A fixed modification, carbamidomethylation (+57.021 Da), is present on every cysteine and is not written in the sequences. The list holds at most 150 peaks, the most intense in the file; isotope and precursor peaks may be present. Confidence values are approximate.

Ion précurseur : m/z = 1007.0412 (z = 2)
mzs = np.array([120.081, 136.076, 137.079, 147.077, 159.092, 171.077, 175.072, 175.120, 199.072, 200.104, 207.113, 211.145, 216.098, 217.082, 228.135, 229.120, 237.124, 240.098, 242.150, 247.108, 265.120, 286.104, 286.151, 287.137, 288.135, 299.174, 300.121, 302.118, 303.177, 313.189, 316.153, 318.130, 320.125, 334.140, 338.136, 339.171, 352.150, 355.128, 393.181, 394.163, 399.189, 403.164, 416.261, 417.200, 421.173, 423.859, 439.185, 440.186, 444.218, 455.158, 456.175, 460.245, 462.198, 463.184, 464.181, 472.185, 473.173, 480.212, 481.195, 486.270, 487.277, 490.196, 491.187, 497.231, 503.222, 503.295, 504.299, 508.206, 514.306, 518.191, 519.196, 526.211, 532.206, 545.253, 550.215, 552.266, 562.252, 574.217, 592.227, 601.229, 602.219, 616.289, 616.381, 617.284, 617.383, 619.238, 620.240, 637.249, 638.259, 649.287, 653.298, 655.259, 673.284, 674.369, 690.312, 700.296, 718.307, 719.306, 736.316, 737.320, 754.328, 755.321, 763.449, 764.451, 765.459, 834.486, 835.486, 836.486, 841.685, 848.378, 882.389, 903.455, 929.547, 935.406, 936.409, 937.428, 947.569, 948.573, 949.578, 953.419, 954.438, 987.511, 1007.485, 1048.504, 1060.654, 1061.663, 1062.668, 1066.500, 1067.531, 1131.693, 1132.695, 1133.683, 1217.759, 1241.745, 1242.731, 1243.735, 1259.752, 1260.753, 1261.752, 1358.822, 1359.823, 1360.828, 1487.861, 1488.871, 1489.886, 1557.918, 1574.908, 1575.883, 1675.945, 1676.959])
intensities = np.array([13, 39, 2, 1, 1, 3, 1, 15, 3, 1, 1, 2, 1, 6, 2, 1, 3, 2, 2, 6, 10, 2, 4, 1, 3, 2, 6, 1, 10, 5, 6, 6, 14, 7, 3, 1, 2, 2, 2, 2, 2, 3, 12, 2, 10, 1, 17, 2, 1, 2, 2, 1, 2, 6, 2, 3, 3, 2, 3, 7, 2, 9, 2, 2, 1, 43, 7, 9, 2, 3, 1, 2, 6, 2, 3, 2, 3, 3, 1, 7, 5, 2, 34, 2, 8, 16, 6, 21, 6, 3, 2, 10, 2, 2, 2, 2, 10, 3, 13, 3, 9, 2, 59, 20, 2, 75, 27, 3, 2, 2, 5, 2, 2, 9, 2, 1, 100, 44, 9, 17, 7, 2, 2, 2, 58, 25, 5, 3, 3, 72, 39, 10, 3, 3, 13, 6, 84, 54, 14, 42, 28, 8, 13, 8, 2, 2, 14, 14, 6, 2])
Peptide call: SSYTSEVQAILAFLSLQR
ID confidence: 99%
PTMs: none
Calculated mass: 2012.0579 Da
Bonds covered: 16 of 17
Species: Homo sapiens
Ion assignments: immonium F at 120.081 | immonium Y at 136.076 | immonium Y iso1 at 137.079 | a2+ at 147.077 | b2+ at 175.072 | y1+ at 175.120 | SE-H2O internal at 199.072 | QA internal at 200.104 | SE internal at 217.082 | VQ internal at 228.135 | EV internal at 229.120 | YT-CO internal at 237.124 | LQ internal at 242.150 | YT-H2O internal at 247.108 | YT internal at 265.120 | y2-NH3+ at 286.151 | VQA internal at 299.174 | TSE-H2O internal at 300.121 | y2+ at 303.177 | QAI internal at 313.189 | SEV internal at 316.153 | TSE internal at 318.130 | b3-H2O+ at 320.125 | SYT-H2O internal at 334.140 | b3+ at 338.136 | SYT internal at 352.150 | y3+ at 416.261 | TSEV internal at 417.200 | b4-H2O+ at 421.173 | b4+ at 439.185 | b4+ iso1 at 440.186 | YTSE internal at 481.195 | y4-NH3+ at 486.270 | y4-NH3+ iso1 at 487.277 | y4+ at 503.295 | y4+ iso1 at 504.299 | b5-H2O+ at 508.206 | b5+ at 526.211 | y5+ at 616.381 | y5+ iso1 at 617.383 | b6-H2O+ at 637.249 | b6+ at 655.259 | b7-H2O+ at 736.316 | b7-H2O+ iso1 at 737.320 | b7+ at 754.328 | y6+ at 763.449 | y6+ iso1 at 764.451 | y6+ iso2 at 765.459 | y7+ at 834.486 | y7+ iso1 at 835.486 | y7+ iso2 at 836.486 | b8+ at 882.389 | b9-H2O+ at 935.406 | b9-H2O+ iso1 at 936.409 | y8+ at 947.569 | y8+ iso1 at 948.573 | y8+ iso2 at 949.578 | b9+ at 953.419 | b10-H2O+ at 1048.504 | y9+ at 1060.654 | y9+ iso1 at 1061.663 | y9+ iso2 at 1062.668 | b10+ at 1066.500 | y10+ at 1131.693 | y10+ iso1 at 1132.695 | y11-H2O+ at 1241.745 | y11-NH3+ at 1242.731 | y11-NH3+ iso1 at 1243.735 | y11+ at 1259.752 | y11+ iso1 at 1260.753 | y11+ iso2 at 1261.752 | y12+ at 1358.822 | y12+ iso1 at 1359.823 | y12+ iso2 at 1360.828 | y13+ at 1487.861 | y13+ iso1 at 1488.871 | y13+ iso2 at 1489.886 | y14+ at 1574.908 | y15+ at 1675.945 | y15+ iso1 at 1676.959

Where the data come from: The sample material stems from Homo sapiens. The fragments were produced by HCD.